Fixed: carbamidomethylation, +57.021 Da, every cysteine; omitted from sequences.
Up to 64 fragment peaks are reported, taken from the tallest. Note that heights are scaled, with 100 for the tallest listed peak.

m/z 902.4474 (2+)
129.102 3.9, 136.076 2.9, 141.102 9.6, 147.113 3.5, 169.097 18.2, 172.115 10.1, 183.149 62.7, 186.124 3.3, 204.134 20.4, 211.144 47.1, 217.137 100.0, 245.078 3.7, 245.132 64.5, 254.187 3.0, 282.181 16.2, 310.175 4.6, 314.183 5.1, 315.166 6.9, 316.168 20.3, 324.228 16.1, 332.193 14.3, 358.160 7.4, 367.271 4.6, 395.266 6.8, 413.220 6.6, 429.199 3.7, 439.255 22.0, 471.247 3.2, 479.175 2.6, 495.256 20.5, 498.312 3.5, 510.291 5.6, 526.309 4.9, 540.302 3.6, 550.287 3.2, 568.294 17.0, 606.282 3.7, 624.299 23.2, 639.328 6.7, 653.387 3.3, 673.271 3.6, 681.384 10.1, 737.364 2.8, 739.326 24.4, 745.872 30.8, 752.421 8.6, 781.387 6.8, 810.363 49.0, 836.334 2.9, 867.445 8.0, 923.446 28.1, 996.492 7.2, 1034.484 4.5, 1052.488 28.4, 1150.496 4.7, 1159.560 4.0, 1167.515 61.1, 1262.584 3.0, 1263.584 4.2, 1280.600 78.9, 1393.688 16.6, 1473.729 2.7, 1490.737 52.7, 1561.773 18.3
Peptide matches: none found
Measured neutral mass: 1802.880 Da

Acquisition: Organisms in this study: Escherichia coli and Saccharomyces cerevisiae. Conditions of this sample: material: recombinant Trx-Pol32 RBM (aa 248-264) fusion protein expressed in E. coli; treatment: in vitro kinase reaction with TAP-tagged Rim11. Digest: trypsin. Acquisition: HCD on Orbitrap Exploris 480.